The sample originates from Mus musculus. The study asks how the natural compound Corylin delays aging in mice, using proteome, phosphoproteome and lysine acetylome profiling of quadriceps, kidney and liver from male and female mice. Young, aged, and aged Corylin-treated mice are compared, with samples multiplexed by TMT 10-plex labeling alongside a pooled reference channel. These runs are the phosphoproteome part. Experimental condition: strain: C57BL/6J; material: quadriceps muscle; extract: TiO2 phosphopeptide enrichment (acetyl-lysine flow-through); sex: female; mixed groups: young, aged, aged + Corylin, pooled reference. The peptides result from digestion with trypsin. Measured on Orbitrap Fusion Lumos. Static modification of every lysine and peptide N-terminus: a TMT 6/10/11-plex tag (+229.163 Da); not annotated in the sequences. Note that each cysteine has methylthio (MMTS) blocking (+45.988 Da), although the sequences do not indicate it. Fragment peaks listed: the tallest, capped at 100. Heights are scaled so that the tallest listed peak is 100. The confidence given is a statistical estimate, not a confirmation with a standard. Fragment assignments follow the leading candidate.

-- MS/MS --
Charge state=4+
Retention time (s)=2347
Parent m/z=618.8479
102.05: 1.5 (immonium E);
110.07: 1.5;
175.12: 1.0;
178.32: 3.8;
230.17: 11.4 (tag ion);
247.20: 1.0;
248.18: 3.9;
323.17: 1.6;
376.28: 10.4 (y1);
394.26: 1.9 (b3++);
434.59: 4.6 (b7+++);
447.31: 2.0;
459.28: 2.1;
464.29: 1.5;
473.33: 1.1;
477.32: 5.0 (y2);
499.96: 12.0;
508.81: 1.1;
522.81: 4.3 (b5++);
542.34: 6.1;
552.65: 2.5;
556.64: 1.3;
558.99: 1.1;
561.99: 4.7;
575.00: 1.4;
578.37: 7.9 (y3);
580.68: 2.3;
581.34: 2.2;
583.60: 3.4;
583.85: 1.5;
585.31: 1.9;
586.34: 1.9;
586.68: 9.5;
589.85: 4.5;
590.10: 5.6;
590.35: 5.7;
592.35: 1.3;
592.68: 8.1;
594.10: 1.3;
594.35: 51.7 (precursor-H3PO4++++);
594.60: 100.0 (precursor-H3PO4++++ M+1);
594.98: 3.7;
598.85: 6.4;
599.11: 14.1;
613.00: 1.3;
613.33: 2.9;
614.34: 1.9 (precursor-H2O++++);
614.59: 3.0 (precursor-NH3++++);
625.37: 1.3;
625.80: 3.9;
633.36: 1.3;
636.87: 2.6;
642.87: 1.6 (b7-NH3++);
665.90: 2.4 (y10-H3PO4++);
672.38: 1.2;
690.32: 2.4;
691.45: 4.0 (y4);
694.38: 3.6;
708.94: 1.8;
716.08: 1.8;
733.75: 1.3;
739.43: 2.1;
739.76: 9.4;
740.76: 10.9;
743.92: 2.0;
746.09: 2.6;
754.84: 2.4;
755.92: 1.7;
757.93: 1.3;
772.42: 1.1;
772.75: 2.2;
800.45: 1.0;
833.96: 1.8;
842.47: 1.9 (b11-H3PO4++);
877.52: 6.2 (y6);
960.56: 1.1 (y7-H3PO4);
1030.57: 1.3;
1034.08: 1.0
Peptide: AKEQETRIT[+79.9663]GEITTK - 75% or AKEQET[+79.9663]RITGEITTK - 25%
Species: Mus musculus; Measured neutral mass: 2471.362 Da